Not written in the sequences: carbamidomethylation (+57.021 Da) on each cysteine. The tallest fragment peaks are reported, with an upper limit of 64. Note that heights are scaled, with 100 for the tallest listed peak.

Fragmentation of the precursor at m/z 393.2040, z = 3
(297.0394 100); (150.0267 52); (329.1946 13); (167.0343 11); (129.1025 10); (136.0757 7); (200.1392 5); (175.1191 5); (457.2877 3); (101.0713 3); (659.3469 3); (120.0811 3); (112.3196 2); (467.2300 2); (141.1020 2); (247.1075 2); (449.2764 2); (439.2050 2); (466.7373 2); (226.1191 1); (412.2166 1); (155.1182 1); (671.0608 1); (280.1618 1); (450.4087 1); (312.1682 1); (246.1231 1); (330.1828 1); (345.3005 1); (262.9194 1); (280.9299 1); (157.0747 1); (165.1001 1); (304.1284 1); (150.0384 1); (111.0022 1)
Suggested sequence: NLQYSDKPGR 0.90
Modified residues: none; Formula: C50H80N16O17; Calculated mass: 1176.5887 Da; Matched intensity: 18%; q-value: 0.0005; Order not shown by the fragments: N1-Y4, S5-D6, P8-G9
Assigned peaks: 101.0713 [Imm-Q], 136.0757 [Imm-Y], 165.1001 [y3^2], 175.1191 [y1], 200.1392 [a2], 312.1682 [y3-NH3], 329.1946 [y3], 457.2877 [y4], 466.7373 [y8-H2O^2], 467.2300 [y8-NH3^2], 659.3469 [y6]

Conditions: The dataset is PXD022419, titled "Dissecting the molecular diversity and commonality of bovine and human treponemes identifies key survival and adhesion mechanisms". Sample conditions: organism: Treponema pedis; material: cell pellet. The sample was digested using trypsin. Instrument of acquisition: Q Exactive.